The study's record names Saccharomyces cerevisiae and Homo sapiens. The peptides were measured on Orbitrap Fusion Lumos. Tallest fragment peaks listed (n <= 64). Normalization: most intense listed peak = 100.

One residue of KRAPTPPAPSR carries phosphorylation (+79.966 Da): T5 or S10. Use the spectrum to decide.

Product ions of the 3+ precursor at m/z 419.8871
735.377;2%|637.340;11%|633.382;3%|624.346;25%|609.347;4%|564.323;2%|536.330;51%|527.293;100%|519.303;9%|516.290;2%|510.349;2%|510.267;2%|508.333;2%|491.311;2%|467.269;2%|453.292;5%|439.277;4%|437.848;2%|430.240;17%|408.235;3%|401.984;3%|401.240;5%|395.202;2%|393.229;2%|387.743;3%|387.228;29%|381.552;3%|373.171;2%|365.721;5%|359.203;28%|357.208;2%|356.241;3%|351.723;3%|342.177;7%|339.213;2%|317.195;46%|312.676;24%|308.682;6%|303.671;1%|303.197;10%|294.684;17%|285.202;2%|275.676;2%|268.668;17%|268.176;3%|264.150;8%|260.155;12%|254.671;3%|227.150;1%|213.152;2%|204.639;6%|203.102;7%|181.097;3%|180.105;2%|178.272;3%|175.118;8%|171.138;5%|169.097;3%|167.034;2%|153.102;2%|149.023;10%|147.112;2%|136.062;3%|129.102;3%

Assigned site T5: KRAPT[Phospho]PPAPSR. Ion evidence (y3 at 359.203, y5 at 527.293 and y6 at 624.346) fits T5, not S10.

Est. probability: 99%
Ions assigned:
169.10 → internal AP
175.12 → y1
180.11 → y3(2+)
227.15 → b4(2+)
264.15 → y5(2+)
268.18 → b2-17
268.67 → b5-98(2+)
285.20 → b2
303.67 → y6-18(2+)
312.68 → y6(2+)
317.20 → b6-98(2+)
339.21 → b3-17
342.18 → y3-17
356.24 → b3
359.20 → y3
365.72 → b7-98(2+)
387.23 → precursor-98(3+)
401.24 → b8-98(2+)
430.24 → y4
453.29 → b4
510.27 → y5-17
516.29 → y10-98(2+)
527.29 → y5
536.33 → b5-98
624.35 → y6
633.38 → b6-98